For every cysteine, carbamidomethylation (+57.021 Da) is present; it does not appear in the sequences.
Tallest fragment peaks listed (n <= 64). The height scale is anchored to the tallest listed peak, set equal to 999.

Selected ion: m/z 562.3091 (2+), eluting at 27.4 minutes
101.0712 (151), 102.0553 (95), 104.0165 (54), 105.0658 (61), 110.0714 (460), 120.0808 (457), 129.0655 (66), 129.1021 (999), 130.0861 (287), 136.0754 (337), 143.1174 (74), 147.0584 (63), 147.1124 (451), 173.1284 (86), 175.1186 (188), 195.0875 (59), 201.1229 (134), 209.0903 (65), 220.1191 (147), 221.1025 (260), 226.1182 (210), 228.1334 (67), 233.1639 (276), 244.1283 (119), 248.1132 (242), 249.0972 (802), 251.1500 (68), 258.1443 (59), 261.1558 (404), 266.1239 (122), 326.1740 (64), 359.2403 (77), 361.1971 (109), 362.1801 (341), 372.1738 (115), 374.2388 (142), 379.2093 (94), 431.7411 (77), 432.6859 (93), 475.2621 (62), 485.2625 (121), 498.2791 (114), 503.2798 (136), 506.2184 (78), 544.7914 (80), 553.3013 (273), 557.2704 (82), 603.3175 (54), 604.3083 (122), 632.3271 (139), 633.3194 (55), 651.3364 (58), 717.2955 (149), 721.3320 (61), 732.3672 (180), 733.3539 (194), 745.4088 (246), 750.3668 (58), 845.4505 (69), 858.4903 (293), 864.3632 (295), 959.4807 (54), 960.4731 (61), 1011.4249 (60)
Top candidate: QHLLEEINK
Probability: 0.99
Modified residues: none
Calculated monoisotopic mass: 1122.6033 Da
Bond coverage: 8 of 8
Protein match: Spermatogenesis-associated protein 45 (SPATA45, Q537H7)
Organism: Homo sapiens
Neutral mass: 1122.604 Da
Peak identities: {"y1+ +K": 147.1124, "y2+ +N": 261.1558, "y3+ +I": 374.2388, "y4+ +E": 503.2798, "y5+ +E": 632.3271, "y6+ +L": 745.4088, "y7+ +L": 858.4903, "y8++ +H": 498.2791, "b2+ +QH": 266.1239, "b3+ +L": 379.2093, "b6+ +LEE": 750.3668, "y1-H2O+": 129.1021, "y1-NH3+": 130.0861, "y2-NH3+": 244.1283, "b2-H2O+": 248.1132, "b2-NH3+": 249.0972, "b3-H2O+": 361.1971, "b3-NH3+": 362.1801, "b4-NH3+": 475.2621, "b5-H2O+": 603.3175, "b5-NH3+": 604.3083, "b6-H2O+": 732.3672, "b6-NH3+": 733.3539, "b7-H2O+": 845.4505, "b8-H2O+": 959.4807, "b8-NH3+": 960.4731, "a1+": 101.0712, "prec-H2O++": 553.3013, "int(IN)": 228.1334, "int(HL)": 251.1500, "int(LEE)": 372.1738, "int(LLEE)": 485.2625, "Imm-E": 102.0553, "Imm-H": 110.0714}

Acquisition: This sample is of Homo sapiens origin. The sample: material: ejaculated spermatozoa. Enzyme: trypsin. Fragmentation method: HCD.